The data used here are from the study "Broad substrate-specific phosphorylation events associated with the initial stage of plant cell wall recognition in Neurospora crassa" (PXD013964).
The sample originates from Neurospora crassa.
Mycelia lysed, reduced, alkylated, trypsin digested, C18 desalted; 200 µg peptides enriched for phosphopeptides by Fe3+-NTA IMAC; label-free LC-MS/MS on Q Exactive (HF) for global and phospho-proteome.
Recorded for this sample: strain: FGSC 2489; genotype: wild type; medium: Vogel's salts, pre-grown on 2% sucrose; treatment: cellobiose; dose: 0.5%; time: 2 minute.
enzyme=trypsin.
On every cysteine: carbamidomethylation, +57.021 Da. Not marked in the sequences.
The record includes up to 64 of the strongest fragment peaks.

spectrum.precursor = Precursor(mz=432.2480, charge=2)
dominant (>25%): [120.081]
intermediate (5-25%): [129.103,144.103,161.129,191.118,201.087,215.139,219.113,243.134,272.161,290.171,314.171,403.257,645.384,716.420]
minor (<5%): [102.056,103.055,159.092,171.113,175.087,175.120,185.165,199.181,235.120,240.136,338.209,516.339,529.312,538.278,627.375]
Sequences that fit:
* FAELLE(+14.02)K: 70%
* FAELLEK(+14.02): 20%
Localization is not certain.
Source protein: Elongation factor 1-alpha (tef-1, Q01372) | Location: 371-377 | Taxon: Neurospora crassa | Measured neutral mass: 862.481 Da
Fragment matches under the best match:
y2 290.171
y3 403.257
y4 516.339
y5 645.384
y6 716.420
b2 219.113
y1-18 129.103
y2-18 272.161
y5-18 627.375
a2 191.118
int. AE 201.087
int. EL-28 215.139
int. EL 243.134
int. AEL 314.171
immonium E 102.056
immonium F 120.081